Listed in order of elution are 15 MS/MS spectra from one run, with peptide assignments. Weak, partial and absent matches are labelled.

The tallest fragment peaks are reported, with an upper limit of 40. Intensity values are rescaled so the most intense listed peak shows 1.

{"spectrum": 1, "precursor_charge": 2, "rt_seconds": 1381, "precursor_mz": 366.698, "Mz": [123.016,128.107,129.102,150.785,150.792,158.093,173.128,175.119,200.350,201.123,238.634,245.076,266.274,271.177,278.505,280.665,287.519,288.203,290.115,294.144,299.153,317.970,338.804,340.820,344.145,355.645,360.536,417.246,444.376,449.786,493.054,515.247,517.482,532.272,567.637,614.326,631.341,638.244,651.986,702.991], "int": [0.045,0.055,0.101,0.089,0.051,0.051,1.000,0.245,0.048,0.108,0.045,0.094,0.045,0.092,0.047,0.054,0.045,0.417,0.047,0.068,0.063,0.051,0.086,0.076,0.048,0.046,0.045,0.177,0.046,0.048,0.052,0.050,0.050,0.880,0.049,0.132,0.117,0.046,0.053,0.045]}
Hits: unidentified

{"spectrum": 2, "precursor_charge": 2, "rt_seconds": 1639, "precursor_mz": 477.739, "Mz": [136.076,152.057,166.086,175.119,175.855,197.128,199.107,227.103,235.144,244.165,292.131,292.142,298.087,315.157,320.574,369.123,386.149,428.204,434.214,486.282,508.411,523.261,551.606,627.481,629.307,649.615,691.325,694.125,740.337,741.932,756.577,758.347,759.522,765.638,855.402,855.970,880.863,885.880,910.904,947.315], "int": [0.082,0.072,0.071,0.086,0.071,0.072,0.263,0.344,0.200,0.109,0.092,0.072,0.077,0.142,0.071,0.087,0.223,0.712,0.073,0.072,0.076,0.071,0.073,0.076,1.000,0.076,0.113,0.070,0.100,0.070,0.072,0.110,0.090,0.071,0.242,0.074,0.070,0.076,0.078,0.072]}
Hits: unidentified

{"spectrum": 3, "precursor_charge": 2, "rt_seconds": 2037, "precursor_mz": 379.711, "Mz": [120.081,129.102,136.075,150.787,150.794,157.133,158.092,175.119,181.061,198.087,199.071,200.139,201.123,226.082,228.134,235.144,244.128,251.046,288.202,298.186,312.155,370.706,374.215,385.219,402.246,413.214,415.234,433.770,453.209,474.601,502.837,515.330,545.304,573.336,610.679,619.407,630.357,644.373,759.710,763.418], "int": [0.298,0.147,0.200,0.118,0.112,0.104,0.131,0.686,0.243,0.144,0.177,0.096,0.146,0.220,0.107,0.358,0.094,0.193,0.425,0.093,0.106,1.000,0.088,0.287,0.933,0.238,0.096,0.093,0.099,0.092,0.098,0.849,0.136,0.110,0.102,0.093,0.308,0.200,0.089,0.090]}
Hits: unknown

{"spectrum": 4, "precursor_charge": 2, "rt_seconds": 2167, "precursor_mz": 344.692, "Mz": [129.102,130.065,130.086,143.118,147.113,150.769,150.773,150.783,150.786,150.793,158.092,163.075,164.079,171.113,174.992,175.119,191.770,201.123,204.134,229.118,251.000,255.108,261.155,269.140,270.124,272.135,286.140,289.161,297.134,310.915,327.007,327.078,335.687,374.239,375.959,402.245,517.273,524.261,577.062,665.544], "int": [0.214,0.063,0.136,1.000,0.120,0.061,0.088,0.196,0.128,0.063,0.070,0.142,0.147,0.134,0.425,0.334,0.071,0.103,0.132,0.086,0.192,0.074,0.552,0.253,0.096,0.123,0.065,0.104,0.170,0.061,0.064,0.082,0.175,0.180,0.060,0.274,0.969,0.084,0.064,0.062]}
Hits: unidentified

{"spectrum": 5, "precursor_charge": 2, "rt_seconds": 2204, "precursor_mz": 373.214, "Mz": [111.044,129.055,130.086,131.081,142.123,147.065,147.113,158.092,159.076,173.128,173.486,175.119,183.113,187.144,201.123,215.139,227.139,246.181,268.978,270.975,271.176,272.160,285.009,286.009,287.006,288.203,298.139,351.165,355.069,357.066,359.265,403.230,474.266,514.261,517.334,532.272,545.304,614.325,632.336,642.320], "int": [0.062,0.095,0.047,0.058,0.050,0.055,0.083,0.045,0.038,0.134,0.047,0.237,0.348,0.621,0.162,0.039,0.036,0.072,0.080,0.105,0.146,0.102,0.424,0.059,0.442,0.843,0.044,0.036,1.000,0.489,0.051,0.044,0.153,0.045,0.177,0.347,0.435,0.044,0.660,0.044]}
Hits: {"LSAGELR": "high, 85%"}
Molecular formula: C31H56N10O11
Share of listed intensity explained: 43%
Taxon: Chlamydomonas reinhardtii
Peak labels: int SA-CO (131.08), y1-NH3 (158.09), int SA (159.08), a2 (173.13), y1 (175.12), b2-H2O (183.11), b2 (201.12), y2-NH3 (271.18), b3 (272.16), y2 (288.20), y4 (474.27), y5 (545.30), y6-H2O (614.33), y6 (632.34)

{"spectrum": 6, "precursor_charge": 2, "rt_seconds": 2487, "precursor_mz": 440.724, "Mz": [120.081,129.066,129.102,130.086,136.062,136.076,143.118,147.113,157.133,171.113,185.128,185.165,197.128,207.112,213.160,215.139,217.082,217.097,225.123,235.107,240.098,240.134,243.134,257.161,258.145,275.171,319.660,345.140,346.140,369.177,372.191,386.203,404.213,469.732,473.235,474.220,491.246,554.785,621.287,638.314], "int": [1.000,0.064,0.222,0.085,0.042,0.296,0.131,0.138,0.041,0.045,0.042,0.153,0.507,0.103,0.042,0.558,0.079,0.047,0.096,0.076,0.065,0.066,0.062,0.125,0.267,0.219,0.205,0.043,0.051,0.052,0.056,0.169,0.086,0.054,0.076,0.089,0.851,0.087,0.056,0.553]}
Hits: {"ELFSEQK": "high, 85%"}
Molecular formula: C39H61N9O14
Share of listed intensity explained: 75%
Peak labels: imm(F) (120.08), y1-H2O (129.10), y1-NH3 (130.09), y1 (147.11), int FS-CO (207.11), a2 (215.14), int SE (217.08), int FS-H2O (217.10), b2-H2O (225.12), int FS (235.11), b2 (243.13), y2-H2O (257.16), y2-NH3 (258.15), y2 (275.17), y5^2 (319.66), int SEQ (345.14), b3-H2O (372.19), y3-H2O (386.20), y3 (404.21), y4-H2O (473.24), y4-NH3 (474.22), y4 (491.25), y5-NH3 (621.29), y5 (638.31)

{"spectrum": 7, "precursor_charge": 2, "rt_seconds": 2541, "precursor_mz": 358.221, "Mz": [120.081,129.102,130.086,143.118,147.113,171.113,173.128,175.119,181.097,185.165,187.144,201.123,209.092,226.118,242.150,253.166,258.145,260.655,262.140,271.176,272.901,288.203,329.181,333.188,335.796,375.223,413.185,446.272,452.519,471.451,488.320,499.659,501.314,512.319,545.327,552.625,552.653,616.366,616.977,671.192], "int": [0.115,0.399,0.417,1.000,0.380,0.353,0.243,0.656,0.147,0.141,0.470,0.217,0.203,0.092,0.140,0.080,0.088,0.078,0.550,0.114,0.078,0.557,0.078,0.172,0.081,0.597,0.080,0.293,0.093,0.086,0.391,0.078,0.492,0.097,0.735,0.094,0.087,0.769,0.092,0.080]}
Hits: {"VAGILDK": "high, 85%"}
Molecular formula: C32H58N8O10
Share of listed intensity explained: 49%
Taxon: Chlamydomonas reinhardtii
Peak labels: y1-H2O (129.10), y1-NH3 (130.09), a2 (143.12), y1 (147.11), b2 (171.11), int AGI (242.15), y2 (262.14), y3 (375.22), y5 (545.33), y6 (616.37)

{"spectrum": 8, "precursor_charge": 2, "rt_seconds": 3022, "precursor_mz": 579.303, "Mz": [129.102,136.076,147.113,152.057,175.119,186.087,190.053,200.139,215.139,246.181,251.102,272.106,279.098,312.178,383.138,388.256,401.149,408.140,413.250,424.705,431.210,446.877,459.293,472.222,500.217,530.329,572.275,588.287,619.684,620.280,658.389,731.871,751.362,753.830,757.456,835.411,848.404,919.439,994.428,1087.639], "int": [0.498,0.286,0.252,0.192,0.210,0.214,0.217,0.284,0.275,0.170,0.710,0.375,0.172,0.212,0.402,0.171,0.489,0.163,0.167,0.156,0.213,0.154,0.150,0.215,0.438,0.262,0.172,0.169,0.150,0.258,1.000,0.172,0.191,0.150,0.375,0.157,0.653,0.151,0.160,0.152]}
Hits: none found

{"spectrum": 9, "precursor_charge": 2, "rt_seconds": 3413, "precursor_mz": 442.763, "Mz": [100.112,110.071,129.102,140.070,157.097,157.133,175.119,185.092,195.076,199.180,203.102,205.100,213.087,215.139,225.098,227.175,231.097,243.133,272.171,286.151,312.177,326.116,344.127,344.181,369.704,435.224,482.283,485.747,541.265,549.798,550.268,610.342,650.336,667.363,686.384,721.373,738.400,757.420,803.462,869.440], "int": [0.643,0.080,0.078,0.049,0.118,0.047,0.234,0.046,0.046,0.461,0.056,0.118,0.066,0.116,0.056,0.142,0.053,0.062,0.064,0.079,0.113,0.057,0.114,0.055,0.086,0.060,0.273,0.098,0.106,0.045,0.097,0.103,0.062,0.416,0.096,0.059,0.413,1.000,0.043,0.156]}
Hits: none found
Part of the spectrum fits: LLETMAGQGLHR, charge 3, m/z 442.57; its peaks: y1 (175.12), b2 (227.18), y2 (312.18), y4 (482.28), y5 (610.34), y6 (667.36), y7 (738.40), y8 (869.44)

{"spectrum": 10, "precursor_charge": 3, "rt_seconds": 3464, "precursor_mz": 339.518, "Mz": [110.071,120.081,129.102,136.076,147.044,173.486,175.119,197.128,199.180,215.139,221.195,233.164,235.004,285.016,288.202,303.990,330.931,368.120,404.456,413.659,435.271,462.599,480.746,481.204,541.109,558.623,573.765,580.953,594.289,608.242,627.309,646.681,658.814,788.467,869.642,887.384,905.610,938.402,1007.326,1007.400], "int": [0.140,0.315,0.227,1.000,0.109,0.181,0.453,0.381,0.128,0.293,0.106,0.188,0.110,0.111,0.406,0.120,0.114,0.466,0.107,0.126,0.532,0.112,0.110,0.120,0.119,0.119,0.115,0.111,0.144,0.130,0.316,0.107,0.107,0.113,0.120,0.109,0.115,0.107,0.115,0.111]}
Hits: unassigned

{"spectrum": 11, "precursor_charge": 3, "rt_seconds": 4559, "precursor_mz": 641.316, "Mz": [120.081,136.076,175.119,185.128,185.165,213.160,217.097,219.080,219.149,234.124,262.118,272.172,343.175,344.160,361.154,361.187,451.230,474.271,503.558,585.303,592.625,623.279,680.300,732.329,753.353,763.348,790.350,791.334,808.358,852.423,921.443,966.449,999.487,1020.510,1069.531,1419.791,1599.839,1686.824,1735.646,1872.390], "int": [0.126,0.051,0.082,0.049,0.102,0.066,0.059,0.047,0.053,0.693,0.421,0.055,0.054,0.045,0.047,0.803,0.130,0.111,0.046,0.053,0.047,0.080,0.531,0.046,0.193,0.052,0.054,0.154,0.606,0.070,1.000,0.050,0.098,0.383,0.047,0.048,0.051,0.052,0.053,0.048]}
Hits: no confident match

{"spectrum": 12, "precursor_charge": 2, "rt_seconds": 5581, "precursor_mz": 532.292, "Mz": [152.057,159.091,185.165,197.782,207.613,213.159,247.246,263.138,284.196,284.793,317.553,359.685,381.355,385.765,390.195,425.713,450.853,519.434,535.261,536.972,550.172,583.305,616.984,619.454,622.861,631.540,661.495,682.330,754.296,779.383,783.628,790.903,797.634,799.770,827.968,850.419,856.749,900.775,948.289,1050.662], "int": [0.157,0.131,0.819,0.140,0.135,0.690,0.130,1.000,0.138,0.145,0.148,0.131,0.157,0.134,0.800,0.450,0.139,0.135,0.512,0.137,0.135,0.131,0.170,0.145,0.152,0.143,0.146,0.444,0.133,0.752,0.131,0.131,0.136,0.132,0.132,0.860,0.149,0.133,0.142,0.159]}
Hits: no reliable match

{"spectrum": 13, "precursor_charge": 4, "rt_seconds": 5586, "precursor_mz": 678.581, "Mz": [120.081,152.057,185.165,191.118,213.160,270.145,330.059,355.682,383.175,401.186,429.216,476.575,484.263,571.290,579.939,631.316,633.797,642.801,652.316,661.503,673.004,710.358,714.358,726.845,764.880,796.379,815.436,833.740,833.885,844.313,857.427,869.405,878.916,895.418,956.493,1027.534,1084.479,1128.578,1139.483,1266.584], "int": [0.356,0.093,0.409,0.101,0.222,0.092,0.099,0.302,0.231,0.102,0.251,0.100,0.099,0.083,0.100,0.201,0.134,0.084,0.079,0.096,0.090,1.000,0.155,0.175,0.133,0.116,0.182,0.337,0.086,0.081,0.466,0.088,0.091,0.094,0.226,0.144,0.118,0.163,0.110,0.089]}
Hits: no reliable match

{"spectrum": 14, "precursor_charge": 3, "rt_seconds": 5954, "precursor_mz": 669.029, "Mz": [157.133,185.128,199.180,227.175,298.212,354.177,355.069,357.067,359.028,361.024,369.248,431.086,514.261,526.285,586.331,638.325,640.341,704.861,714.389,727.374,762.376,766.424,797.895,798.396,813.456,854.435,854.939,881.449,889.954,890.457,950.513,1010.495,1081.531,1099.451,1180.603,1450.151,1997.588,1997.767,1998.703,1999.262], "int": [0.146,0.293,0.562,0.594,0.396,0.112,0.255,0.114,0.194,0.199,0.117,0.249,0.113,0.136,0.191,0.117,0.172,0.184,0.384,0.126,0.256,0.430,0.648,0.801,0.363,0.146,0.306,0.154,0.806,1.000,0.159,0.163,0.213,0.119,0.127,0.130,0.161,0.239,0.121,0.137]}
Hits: no reliable match
Part of the spectrum fits: AAAASAAAAAAQAEDPSFFLR, charge 3, m/z 669.67; its peaks: b7 (514.26), b10 (727.37), y6 (766.42), y7 (881.45), y8 (1010.50), y9 (1081.53)

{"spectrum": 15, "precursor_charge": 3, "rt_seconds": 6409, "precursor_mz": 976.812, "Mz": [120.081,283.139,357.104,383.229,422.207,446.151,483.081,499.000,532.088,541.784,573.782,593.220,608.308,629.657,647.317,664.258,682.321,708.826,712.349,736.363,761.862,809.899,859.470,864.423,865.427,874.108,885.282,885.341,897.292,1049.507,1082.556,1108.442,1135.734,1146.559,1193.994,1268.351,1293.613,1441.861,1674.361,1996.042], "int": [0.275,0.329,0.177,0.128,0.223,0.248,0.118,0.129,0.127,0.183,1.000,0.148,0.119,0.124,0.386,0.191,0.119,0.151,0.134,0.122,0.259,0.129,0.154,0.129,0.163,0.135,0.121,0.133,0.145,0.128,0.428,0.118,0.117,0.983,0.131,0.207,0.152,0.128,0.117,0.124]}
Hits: unidentified

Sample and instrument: Species sampled: Chlamydomonas reinhardtii. Sample conditions: material: soluble secretome of mating gametes; extract: SDS-PAGE gel slice, tryptic digest. The digesting enzyme was trypsin. Mass spectrometer: Orbitrap Fusion.